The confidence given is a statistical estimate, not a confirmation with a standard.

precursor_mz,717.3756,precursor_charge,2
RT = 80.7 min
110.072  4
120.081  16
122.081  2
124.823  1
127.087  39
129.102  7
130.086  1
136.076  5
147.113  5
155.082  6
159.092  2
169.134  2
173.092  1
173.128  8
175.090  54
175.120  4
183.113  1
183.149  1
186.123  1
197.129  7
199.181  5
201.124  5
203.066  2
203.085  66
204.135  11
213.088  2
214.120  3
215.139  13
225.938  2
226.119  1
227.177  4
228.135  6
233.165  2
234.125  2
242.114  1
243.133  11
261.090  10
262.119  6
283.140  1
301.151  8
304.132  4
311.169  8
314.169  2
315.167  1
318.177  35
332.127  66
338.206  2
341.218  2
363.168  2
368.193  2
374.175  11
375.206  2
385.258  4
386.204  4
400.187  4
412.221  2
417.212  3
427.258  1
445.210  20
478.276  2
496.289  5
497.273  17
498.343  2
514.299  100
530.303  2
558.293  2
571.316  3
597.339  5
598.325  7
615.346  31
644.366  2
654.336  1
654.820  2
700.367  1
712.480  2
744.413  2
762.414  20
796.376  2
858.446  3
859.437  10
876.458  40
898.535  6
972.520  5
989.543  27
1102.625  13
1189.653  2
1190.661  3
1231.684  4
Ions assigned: {"514.30": "y5", "332.13": "b3", "203.09": "b2", "175.09": "a2", "876.46": "y8", "318.18": "y3", "615.35": "y6", "989.54": "y9", "445.21": "b4", "762.41": "y7", "497.27": "y5-NH3", "120.08": "immonium F", "1102.63": "y10", "215.14": "int EL-CO", "204.14": "y2", "374.18": "int MEL", "243.13": "int EL", "859.44": "y8-NH3", "261.09": "int ME", "301.15": "y3-NH3", "311.17": "int PVN", "129.10": "y1-H2O", "197.13": "int PV", "598.33": "y6-NH3", "262.12": "int NF", "228.14": "int LN", "972.52": "y9-NH3", "597.34": "y6-H2O", "147.11": "y1", "199.18": "int LL-CO", "304.13": "a3", "227.18": "int LL", "214.12": "int VN", "858.45": "y8-H2O", "363.17": "int NFT", "530.30": "a5", "558.29": "b5", "368.19": "int PVNG", "169.13": "int PV-CO", "375.21": "int LNF", "341.22": "int LLN", "412.22": "int TPVN", "234.13": "int NF-CO", "130.09": "y1-NH3", "186.12": "y2-H2O"}
Suggested sequence: AMELLNFTPVNGK (99%)
Formula: C64H104N16O19S; Bond coverage: 10 of 12; Neutral mass: 1432.737 Da

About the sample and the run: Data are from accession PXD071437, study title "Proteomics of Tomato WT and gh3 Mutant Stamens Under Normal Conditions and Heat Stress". organism=Solanum lycopersicum. Experimental condition: strain: Micro-Tom; material: stamens from 10 mm floral buds. The proteins underwent trypsin digestion. Note that the instrument was Q Exactive.